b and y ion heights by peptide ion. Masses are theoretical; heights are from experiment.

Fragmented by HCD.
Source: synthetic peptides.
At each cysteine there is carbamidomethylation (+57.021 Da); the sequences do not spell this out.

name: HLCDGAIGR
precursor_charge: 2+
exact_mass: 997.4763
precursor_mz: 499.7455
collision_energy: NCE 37
productMz: [175.119, 251.150, 473.283, 588.310, 748.341, 861.425]
i: [4072, 6869, 8744, 2203, 9999, 6948]
label: ["y1", "b2", "y5", "y6", "y7", "y8"]

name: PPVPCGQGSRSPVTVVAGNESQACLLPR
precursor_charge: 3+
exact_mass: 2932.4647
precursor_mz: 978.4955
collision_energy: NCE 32
productMz: [175.119, 195.113, 272.172, 294.181, 385.256, 391.234, 498.340, 518.753, 658.370, 660.330, 710.854, 729.408, 736.345, 760.388, 809.922, 845.441, 857.451, 857.466, 944.498, 995.494, 1073.541, 1099.571, 1187.584, 1244.605, 1272.126, 1315.642, 1320.653, 1370.187, 1414.711]
i: [1274, 3952, 3903, 9999, 1016, 497, 633, 667, 1169, 441, 2282, 1570, 438, 2468, 2732, 1745, 802, 802, 3503, 571, 1302, 663, 1528, 4633, 663, 3862, 6357, 771, 2125]
label: ["y1", "b2", "y2", "b3", "y3", "b4", "y4", "b10 2+", "y5", "b13 2+", "b14 2+", "y6", "b7", "b15 2+", "b16 2+", "b17 2+", "y16 2+", "y7", "y8", "b20 2+", "y9", "y21 2+", "y10", "y11", "y24 2+", "y12", "y25 2+", "y26 2+", "y13"]

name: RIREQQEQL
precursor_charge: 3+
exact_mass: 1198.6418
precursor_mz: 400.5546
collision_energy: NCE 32
productMz: [132.102, 213.650, 270.192, 278.172, 342.201, 389.203, 406.230, 426.294, 470.752, 517.262, 534.781, 555.336, 683.395, 940.496]
i: [2746, 347, 376, 1247, 5546, 543, 8027, 288, 9999, 2990, 3352, 577, 414, 193]
label: ["y1", "b3 2+", "b2", "b4 2+", "b5 2+", "y3", "b6 2+", "b3", "b7 2+", "y4", "b8 2+", "b4", "b5", "b7"]

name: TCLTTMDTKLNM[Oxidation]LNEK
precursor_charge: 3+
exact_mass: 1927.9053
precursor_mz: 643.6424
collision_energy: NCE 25
productMz: [147.113, 262.086, 276.155, 375.170, 390.198, 476.217, 503.273, 503.282, 553.797, 611.311, 676.831, 727.355, 764.361, 777.879, 823.332, 834.421, 877.445, 914.436, 1005.540, 1106.587, 1221.614]
i: [73, 3921, 73, 1028, 79, 370, 156, 156, 1149, 421, 909, 2212, 287, 6533, 157, 9999, 356, 629, 46, 160, 165]
label: ["y1", "b2", "y2", "b3", "y3", "b4", "y8 2+", "y4", "y9 2+", "y10 2+", "y11 2+", "y12 2+", "y6", "y13 2+", "b7", "y14 2+", "y7", "y15 2+", "y8", "y9", "y10"]

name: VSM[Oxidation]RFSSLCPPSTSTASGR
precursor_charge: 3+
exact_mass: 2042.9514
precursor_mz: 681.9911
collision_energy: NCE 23
productMz: [175.119, 319.172, 406.192, 432.215, 462.734, 480.741, 491.257, 542.749, 560.756, 578.289, 591.276, 639.802, 679.337, 683.318, 724.345, 733.842, 766.369, 777.865, 811.377, 863.422, 924.461, 960.474, 1084.491, 1120.505]
i: [43, 41, 748, 161, 290, 9999, 164, 1374, 933, 240, 338, 104, 350, 208, 57, 70, 228, 45, 146, 1317, 1106, 3056, 3029, 236]
label: ["y1", "y3", "b7 2+", "y9 2+", "b8 2+", "y10 2+", "y5", "b9 2+", "y11 2+", "y6", "b10 2+", "b11 2+", "y7", "b12 2+", "b6", "b13 2+", "y8", "y15 2+", "b7", "y9", "b8", "y10", "b9", "y11"]

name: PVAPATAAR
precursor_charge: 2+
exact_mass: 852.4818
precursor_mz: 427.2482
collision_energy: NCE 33
productMz: [175.119, 197.128, 246.156, 268.166, 293.669, 317.193, 329.188, 365.218, 418.241, 489.278, 586.331, 657.368, 756.436]
i: [1169, 6664, 163, 2178, 2004, 262, 249, 49, 922, 1465, 9999, 9540, 2456]
label: ["y1", "b2", "y2", "b3", "y6 2+", "y3", "y7 2+", "b4", "y4", "y5", "y6", "y7", "y8"]

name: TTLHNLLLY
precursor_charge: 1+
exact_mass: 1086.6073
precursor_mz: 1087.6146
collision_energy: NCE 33
productMz: [203.103, 453.246, 567.289, 680.373, 772.435, 793.457, 906.541]
i: [140, 4091, 8359, 9999, 870, 5815, 1955]
label: ["b2", "b4", "b5", "b6", "y6", "b7", "b8"]

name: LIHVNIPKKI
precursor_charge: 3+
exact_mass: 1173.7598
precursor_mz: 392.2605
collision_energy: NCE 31
productMz: [132.102, 227.175, 243.176, 260.197, 289.176, 299.718, 356.739, 364.234, 388.292, 406.274, 463.303, 474.803, 485.345, 522.340, 531.345, 577.346, 598.429, 690.430, 712.472, 811.540, 948.599]
i: [975, 547, 2837, 9999, 579, 91, 100, 5170, 2075, 660, 2171, 5966, 9628, 137, 1272, 4702, 876, 976, 1582, 1451, 162]
label: ["y1", "b2", "y4 2+", "y2", "b5 2+", "y5 2+", "y6 2+", "b3", "y3", "y7 2+", "b4", "y8 2+", "y4", "b9 2+", "y9 2+", "b5", "y5", "b6", "y6", "y7", "y8"]

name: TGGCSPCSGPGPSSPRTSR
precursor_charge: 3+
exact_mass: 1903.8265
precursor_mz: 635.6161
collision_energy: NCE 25
productMz: [159.076, 175.119, 216.098, 352.196, 376.129, 444.238, 463.161, 472.749, 521.275, 549.786, 593.302, 673.318, 720.244, 721.844, 765.360, 807.276, 845.375, 864.297, 873.886, 902.397]
i: [597, 49, 424, 178, 837, 200, 804, 111, 748, 1183, 676, 596, 102, 9999, 3686, 103, 596, 111, 729, 370]
label: ["b2", "y1", "b3", "y6 2+", "b4", "y8 2+", "b5", "y9 2+", "y10 2+", "y11 2+", "y12 2+", "y13 2+", "b7", "y14 2+", "y15 2+", "b8", "y16 2+", "b9", "y17 2+", "y18 2+"]